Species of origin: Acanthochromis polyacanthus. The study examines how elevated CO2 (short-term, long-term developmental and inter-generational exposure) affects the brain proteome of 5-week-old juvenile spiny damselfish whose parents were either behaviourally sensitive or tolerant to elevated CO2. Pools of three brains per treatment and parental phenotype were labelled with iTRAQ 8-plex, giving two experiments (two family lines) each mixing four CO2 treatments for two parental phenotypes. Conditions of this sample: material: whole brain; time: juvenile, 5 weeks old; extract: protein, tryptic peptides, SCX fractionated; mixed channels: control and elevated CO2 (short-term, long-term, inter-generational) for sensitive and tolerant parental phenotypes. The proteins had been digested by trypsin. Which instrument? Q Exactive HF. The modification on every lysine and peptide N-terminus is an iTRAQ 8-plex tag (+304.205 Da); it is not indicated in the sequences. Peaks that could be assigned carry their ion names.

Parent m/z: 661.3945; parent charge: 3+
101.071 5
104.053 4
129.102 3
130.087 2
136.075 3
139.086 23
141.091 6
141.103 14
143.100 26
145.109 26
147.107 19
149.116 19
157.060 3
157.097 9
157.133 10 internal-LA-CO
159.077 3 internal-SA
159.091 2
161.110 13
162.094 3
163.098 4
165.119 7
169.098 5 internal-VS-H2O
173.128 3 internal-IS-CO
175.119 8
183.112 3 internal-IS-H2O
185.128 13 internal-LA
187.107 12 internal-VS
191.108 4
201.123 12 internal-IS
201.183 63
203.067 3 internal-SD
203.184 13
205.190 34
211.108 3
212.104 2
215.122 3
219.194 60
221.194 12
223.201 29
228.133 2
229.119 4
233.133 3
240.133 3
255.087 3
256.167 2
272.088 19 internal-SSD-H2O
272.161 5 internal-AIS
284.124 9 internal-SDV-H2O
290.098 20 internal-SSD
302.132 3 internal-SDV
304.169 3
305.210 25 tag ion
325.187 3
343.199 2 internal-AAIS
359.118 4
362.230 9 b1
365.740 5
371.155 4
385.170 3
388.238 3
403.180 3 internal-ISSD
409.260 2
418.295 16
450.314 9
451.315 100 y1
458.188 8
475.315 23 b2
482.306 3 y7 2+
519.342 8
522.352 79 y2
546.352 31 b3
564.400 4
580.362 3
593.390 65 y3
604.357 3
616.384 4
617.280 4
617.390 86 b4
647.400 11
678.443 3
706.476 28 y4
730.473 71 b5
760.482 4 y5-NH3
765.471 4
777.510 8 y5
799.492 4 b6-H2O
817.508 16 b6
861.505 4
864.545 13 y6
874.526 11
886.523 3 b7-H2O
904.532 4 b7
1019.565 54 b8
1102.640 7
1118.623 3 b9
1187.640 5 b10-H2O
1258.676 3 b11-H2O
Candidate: GLAAISSDVSALAAK [0.99]
Modifications: only the fixed ones
Calculated mass: 1981.1669 Da
Precursor error: -2.6 ppm
Intensity explained: 58%
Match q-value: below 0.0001
Probable co-eluting peptide: LTQLNIDISNIK/3 at m/z 660.74, with b2 519.342, y2 564.400, b3 647.400, y3 678.443, y4 765.471, b5 874.526, b7 1102.640